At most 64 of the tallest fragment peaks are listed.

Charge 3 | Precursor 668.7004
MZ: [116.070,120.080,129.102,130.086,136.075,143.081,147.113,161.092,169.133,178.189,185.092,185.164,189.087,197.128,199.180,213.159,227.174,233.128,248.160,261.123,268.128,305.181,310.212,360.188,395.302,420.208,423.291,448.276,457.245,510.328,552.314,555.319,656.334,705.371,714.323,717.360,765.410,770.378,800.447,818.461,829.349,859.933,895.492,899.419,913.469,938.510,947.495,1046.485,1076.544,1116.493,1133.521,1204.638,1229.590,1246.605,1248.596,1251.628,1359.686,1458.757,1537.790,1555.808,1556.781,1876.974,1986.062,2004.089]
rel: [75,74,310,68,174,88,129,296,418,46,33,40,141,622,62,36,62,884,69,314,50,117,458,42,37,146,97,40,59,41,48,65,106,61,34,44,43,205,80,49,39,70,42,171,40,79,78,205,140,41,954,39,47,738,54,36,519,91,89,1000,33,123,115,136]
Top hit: KSEIQTLKEEIEQSLTK, 0.90
Mods: none
Elemental formula: C86H150N22O32
Calculated monoisotopic mass: 2003.0787 Da
Precursor error: +0.4 ppm
Backbone bonds with an ion: 8 of 16
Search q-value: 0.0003
Neutral mass: 2003.079 Da
Residues the ladder does not order: K1-L7, E12-Q13, S14-L15
Identified fragments: 147.113 (y1), 248.160 (y2), 448.276 (y4), 705.371 (y6), 818.461 (y7), 947.495 (y8), 1076.544 (y9), 1204.638 (y10), 800.447 (b7), 129.102 (y1-H2O), 130.086 (y1-NH3), 116.070 (y2-NH3++), 765.410 (y13-NH3++), 2004.089 (precursor)

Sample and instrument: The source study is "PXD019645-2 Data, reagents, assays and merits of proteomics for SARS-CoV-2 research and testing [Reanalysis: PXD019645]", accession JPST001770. The proteins had been digested by trypsin. The mass spectrometer was Orbitrap Fusion Lumos.